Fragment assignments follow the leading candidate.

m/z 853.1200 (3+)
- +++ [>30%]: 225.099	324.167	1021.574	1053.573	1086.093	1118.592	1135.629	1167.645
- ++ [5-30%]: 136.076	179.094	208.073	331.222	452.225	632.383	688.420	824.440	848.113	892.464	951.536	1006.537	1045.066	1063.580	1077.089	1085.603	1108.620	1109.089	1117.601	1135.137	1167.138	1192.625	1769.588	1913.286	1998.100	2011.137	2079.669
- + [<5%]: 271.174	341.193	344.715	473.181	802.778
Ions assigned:
m/z 331.22: y2
m/z 1053.57: y18++
m/z 1117.60: y19++
m/z 1167.14: y20++
m/z 225.10: b2
m/z 324.17: b3
m/z 452.23: b4
m/z 1021.57: y18-CH4SO++
m/z 1045.07: y18-NH3++
m/z 1085.60: y19-CH4SO++
m/z 1109.09: y19-NH3++
m/z 1135.14: y20-CH4SO++
m/z 1135.63: y20-CH4SO++ 13C
m/z 1167.65: y20++ 13C
Likeliest peptide: SHVQPLLAEAEISFTLM[+15.9949]LTERR - possible, 60%
Observed mass: 2556.338 Da

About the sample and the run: The sample is from Homo sapiens. Peptides were generated by digestion with trypsin. Peptides were fragmented with HCD.